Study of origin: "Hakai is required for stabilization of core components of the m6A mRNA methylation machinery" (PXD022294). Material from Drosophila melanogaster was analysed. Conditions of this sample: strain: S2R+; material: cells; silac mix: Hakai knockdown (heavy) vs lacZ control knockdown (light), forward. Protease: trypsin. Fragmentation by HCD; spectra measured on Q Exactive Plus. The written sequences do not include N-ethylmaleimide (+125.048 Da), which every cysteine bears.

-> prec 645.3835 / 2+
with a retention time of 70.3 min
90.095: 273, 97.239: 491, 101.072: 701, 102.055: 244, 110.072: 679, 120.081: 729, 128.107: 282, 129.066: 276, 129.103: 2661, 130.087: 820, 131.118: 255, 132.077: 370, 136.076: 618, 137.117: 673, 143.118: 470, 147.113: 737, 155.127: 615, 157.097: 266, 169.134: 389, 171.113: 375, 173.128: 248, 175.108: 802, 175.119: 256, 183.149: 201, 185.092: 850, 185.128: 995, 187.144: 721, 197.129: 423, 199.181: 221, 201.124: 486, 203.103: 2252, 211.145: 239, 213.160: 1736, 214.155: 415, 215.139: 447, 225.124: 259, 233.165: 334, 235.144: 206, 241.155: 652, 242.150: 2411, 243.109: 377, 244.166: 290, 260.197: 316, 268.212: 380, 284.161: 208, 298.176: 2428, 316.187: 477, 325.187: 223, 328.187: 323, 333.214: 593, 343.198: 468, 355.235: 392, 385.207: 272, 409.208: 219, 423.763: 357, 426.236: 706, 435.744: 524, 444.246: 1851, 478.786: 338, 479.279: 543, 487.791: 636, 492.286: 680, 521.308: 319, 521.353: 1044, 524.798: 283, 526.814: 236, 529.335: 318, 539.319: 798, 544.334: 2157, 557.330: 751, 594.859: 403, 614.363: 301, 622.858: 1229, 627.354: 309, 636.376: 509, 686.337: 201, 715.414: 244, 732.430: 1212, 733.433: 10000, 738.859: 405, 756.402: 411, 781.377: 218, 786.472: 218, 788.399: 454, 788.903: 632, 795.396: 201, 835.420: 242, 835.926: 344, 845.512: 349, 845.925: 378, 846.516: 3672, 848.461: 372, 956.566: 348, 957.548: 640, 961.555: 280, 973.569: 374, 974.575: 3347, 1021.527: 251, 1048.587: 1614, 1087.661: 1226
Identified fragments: y6 at 733.433, y7 at 846.516, y8 at 974.575, b3-18 at 298.176, internal IQ at 242.150, b2 at 203.103, y9(2+) at 544.334, b4 at 444.246, y9 at 1087.661, y4 at 521.353, y1 at 185.128, b2-18 at 185.092, a2 at 175.108, b5-18 at 539.319, b5 at 557.330, internal TI-28 at 187.144, b4-18 at 426.236, imm(Q) at 101.072, y8-17 at 957.548, y8(2+) at 487.791, y8-17(2+) at 479.279, y5 at 636.376, internal SL at 201.124, b3 at 316.187, internal TIQ at 343.198, internal TI at 215.139, internal TI-18 at 197.129, internal IQ-28 at 214.155, y10(2+) at 594.859, internal IQL at 355.235, y7(2+) at 423.763, y8-18 at 956.566, y8-18(2+) at 478.786, a5 at 529.335, internal SL-28 at 173.128, internal LP at 211.145, internal TIQ-18 at 325.187, internal LP-28 at 183.149
Top candidate: TTIQLPDSLK[Label:13C(6)15N(2)]R[Label:13C(6)15N(4)]
ID confidence: 99%
Alternative assignments: none
Modifications: a heavy SILAC label on K10 and a heavy SILAC label on R11
Formula: C43[13C]12H98N10[15N]6O18
Mass error: +4.2 ppm
Backbone bonds with an ion: 8 of 10
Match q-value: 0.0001
Source protein: CP60 (Map60, Q24147)
Neutral mass: 1288.752 Da